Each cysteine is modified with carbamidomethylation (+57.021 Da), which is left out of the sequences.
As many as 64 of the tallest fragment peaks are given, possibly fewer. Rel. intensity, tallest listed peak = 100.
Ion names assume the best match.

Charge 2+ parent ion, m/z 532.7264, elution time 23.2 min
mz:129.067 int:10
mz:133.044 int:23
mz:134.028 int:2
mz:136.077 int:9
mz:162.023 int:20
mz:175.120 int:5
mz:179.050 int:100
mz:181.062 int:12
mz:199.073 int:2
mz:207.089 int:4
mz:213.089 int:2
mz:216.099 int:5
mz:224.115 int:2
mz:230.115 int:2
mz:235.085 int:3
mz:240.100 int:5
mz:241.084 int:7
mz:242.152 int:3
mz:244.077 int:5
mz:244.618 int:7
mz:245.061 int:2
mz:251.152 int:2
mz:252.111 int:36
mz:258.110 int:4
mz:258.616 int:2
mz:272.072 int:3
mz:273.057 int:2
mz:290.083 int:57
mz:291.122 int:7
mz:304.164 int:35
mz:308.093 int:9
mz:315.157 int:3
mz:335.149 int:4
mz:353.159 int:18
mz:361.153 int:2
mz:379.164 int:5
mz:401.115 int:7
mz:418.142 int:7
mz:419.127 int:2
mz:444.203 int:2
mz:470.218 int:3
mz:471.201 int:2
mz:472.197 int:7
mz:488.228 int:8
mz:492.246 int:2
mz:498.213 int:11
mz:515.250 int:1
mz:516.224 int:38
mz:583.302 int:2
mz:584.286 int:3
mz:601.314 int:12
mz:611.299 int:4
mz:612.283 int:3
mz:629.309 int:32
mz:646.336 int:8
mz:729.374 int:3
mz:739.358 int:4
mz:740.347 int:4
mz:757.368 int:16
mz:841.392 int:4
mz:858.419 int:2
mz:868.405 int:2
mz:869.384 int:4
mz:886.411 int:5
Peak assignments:
133.044  imm C(cam)
136.077  imm Y
179.050  y1
216.099  NT internal
224.115  a2
230.115  QE-CO internal
235.085  b2-NH3
240.100  QE-H2O internal
242.152  LQ internal
252.111  b2
258.110  QE internal
258.616  b4 2+
290.083  y2-H2O
308.093  y2
315.157  b5 2+
335.149  b3-H2O
353.159  b3
361.153  NTY-H2O internal
379.164  NTY internal
418.142  y3-H2O
419.127  y3-NH3
488.228  a4
492.246  NTYL internal
498.213  b4-H2O
516.224  b4
601.314  a5
611.299  b5-H2O
612.283  b5-NH3
629.309  b5
729.374  a6
739.358  b6-H2O
740.347  b6-NH3
757.368  b6
858.419  a7
868.405  b7-H2O
869.384  b7-NH3
886.411  b7
Putative IDs:
  HNTYLQEC: 99%
Calculated mass: 1063.4393 Da | Mass error: -1.0 ppm | Measured neutral mass: 1063.438 Da | Termini: one end was not made by the enzyme

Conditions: The peptides result from digestion with trypsin. Tandem mass spectra were obtained on Orbitrap Exploris 480 by means of HCD fragmentation.